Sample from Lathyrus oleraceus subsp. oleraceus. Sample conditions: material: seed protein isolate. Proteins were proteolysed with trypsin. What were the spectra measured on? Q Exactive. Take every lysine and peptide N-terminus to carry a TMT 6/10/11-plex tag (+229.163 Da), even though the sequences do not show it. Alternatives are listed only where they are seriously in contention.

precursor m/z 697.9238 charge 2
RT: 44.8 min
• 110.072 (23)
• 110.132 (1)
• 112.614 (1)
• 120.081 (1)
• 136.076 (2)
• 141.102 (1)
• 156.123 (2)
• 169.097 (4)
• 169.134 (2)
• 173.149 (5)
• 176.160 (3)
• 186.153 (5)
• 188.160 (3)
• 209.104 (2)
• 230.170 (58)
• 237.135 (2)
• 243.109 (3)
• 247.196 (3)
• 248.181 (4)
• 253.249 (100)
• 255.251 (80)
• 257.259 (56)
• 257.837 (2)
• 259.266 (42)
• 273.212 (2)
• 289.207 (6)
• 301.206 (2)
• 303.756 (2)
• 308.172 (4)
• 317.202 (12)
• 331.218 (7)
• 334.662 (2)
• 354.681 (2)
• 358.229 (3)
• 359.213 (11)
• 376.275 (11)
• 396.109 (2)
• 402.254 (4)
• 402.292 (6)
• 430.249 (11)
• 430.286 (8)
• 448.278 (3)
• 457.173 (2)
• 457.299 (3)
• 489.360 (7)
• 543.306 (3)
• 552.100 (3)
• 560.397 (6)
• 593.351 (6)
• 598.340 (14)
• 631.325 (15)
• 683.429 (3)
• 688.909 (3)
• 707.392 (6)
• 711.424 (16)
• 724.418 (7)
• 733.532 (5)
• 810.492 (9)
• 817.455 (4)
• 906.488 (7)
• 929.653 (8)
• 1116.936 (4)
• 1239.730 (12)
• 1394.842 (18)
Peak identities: cleaved tag at 230.170 | precursor at 1394.842 | b1 at 317.202 | y1 at 376.275 | b2 at 430.286 | b6 at 906.488 | y2 at 489.360 | y3 at 560.397 | a2 at 402.292 | b3 at 593.351 | a1 at 289.207 | b4 at 707.392 | Imm-Y at 136.076
Top hit: SLYNQALK
Confidence in the match: fairly confident
Runners-up: nothing close
Modified residues: only the fixed ones
Error: -0.3 ppm
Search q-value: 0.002
Measured neutral mass: 1393.833 Da